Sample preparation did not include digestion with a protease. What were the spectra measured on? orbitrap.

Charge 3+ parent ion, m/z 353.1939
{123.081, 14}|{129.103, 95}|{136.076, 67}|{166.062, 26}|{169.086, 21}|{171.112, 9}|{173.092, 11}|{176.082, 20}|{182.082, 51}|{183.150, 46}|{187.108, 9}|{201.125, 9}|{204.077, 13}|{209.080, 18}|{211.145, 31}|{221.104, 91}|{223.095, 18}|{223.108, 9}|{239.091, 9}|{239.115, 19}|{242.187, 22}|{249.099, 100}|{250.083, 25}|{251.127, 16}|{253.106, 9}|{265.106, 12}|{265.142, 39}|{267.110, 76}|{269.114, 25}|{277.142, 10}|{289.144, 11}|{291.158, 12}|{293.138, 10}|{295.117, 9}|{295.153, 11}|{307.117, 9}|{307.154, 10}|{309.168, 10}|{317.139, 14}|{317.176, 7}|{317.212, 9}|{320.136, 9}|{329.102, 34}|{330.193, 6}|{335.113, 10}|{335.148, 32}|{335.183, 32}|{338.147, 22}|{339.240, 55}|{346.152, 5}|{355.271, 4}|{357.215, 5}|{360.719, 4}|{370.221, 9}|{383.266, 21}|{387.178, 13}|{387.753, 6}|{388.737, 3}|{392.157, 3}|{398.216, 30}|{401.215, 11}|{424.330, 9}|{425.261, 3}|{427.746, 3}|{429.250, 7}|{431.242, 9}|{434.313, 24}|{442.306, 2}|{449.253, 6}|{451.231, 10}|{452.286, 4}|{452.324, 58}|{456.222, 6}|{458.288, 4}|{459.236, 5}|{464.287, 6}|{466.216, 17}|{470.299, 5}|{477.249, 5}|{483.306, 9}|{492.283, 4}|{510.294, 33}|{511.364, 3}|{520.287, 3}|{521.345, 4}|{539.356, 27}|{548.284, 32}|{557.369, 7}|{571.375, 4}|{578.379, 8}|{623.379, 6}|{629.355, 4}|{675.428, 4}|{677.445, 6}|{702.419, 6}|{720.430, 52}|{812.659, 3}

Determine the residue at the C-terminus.
Tyrosine (Y)

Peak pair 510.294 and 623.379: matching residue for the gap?
Difference 113.085, in line with leucine or isoleucine (L/I) (residue mass 113.084).

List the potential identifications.
AEHPIKISY
P(correct): 99%
Alternatives: -

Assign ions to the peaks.
imm(Y) at 136.076, a2 at 173.092, y1 at 182.082, y2 at 269.114, b3-H2O at 320.136, b3 at 338.147, y6++ at 360.719, y7++ at 429.250, y4-H2O at 492.283, y4 at 510.294, a5 at 520.287, b5 at 548.284, y5 at 623.379, y6-H2O at 702.419, y6 at 720.430

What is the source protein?
Protein-glutamine gamma-glutamyltransferase E (TGM3, Q08188), residues 549 to 557.